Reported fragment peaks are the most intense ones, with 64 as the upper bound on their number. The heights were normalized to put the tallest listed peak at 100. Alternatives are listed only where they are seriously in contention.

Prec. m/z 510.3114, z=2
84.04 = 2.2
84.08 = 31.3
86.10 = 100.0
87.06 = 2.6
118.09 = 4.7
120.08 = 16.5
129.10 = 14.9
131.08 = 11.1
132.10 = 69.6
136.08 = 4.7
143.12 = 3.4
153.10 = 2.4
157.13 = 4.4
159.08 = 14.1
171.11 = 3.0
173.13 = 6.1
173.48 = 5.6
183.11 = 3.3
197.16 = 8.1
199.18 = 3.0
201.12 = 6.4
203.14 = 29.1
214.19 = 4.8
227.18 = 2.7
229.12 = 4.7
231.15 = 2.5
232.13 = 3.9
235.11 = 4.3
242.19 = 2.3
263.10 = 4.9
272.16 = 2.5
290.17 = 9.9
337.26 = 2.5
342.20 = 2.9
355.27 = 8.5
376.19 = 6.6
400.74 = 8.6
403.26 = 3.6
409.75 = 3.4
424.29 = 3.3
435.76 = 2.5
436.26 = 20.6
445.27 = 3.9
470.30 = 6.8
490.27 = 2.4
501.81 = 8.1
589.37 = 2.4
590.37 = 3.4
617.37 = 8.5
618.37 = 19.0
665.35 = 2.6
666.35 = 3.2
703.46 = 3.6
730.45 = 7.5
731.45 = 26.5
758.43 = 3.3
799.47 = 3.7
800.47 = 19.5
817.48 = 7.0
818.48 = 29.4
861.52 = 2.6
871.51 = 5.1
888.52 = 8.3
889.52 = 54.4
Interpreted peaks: y1 +L 132.10 | y2 +A 203.14 | y3 +S 290.17 | y4 +L 403.26 | y6 +DF 665.35 | b2 +KI 242.19 | b3 +I 355.27 | b4 +D 470.30 | b5 +F 617.37 | b6 +L 730.45 | b7 +S 817.48 | b8 +A 888.52 | y3-H2O 272.16 | b3-H2O 337.26 | b7-H2O 799.47 | b8-H2O²⁺ 435.76 | a2 214.19 | a5 589.37 | int. SA-CO 131.08 | int. SA 159.08 | int. LS-CO 173.13 | int. LS-H2O 183.11 | int. II-CO 199.18 | int. LS 201.12 | int. II 227.18 | int. ID 229.12 | int. DF-CO 235.11 | int. DF 263.10 | int. IID 342.20 | int. IDF 376.19 | imm. K-NH3 84.08 | imm. L/I 86.10 | imm. F 120.08
Rank 1: KIIDFLSAL (confidence 0.99)
Elemental formula: C49H82N10O13 | Monoisotopic mass: 1018.6063 Da | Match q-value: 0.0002 | Protein: DNA mismatch repair protein Msh6 (MSH6, P52701) | Position in protein: 854-862 | Protein's organism: Homo sapiens | Measured neutral mass: 1018.608 Da | Order not shown by the fragments: K1-I2

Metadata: The sample analysed here came from Homo sapiens. Recorded for this sample: run type: fraction series; strain: SK-N-MC expressing HLA-A*02:01; material: cells; health: Ewing sarcoma; treatment: interferon gamma; dose: 100 IU/mL; time: 24 h; extract: HLA class I peptides (bb7.2 immunoprecipitation); fraction: 4. Data were acquired on peptides that had not been treated with a protease. Mass spectrometer Orbitrap Fusion, fragmentation HCD.